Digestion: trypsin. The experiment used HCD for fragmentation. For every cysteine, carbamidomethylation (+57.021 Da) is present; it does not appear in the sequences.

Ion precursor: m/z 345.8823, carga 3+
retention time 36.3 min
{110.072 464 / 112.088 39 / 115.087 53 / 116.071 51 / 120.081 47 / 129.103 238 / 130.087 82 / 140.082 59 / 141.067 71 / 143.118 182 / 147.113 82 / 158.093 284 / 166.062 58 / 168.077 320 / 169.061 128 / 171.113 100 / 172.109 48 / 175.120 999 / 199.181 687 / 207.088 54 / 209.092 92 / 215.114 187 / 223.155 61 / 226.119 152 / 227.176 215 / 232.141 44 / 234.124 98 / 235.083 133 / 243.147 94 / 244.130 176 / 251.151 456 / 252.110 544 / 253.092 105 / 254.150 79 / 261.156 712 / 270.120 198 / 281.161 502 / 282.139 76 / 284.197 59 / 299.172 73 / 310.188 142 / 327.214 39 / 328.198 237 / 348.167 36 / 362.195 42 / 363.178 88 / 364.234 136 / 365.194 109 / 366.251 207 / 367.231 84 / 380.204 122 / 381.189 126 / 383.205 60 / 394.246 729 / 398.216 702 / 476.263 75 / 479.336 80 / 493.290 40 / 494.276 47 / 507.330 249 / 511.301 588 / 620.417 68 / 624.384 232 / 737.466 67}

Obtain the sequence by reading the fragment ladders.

Neutral precursor mass: 1034.625 Da, from m/z 345.8823 at charge 3+.

The y ladder begins at 19.018 (water plus a proton) and is read from the C-terminus:
y1 147.113: +128.095 = K
y2 261.156: +114.043 = N
y3 398.216: +137.060 = H
y4 511.301: +113.085 = L/I
y5 624.384: +113.083 = L/I
y6 737.466: +113.082 = L/I
Difference between MH+ and the last y ion: 298.17 = an unread stretch

Putting the steps together: <298.17>LLLHNK. This is not a full sequence. Read L as L or I.

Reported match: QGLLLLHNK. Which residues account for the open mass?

298.17 Da is QGL, whose residues add up to 298.164.
Total: 1034.624 Da calculated, 1034.625 Da from the precursor.

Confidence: 99%
Fragment ions:
110.072  imm. H
129.103  y1-H2O
130.087  y1-NH3
143.118  int. GL-CO
147.113  y1
158.093  a2
168.077  b2-H2O
169.061  b2-NH3
171.113  int. GL
199.181  int. LL-CO
223.155  int. LH-CO
227.176  int. LL
243.147  y2-H2O
244.130  y2-NH3
251.151  int. LH
252.110  int. HN
261.156  y2
281.161  b3-H2O
284.197  int. GLL
299.172  b3
364.234  int. LLH
365.194  int. LHN
380.204  y3-H2O
381.189  y3-NH3
394.246  b4-H2O
398.216  y3
493.290  y4-H2O
494.276  y4-NH3
507.330  b5-H2O
511.301  y4
620.417  b6-H2O
624.384  y5
737.466  y6